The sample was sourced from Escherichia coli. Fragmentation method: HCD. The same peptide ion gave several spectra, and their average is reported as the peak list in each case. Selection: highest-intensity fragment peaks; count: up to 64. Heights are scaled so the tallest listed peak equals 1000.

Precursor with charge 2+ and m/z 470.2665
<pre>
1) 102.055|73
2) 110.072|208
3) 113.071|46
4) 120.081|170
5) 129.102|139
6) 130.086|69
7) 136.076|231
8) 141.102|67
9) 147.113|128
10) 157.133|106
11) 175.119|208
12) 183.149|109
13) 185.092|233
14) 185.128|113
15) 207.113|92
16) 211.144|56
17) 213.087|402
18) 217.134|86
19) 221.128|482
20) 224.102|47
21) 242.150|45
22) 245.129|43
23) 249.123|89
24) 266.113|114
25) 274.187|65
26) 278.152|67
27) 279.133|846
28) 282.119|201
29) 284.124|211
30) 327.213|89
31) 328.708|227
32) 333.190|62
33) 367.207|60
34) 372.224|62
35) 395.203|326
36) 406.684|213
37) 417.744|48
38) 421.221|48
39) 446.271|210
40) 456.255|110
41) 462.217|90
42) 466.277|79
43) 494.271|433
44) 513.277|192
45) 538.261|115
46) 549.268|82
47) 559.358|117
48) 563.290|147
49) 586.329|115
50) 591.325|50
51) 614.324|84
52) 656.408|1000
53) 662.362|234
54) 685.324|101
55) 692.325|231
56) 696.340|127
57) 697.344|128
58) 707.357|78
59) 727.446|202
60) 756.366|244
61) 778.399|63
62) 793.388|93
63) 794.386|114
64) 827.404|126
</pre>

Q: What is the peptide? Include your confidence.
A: {"DPAPISLAR": "99%"}

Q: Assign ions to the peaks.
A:
- 656.408: y6
- 213.087: b2
- 185.092: a2
- 328.708: y6++
- 284.124: b3
- 446.271: y4
- 175.119: y1
- 727.446: y7
- 559.358: y5
- 266.113: b3-H2O

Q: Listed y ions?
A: y1, y4, y5, y6 and y7.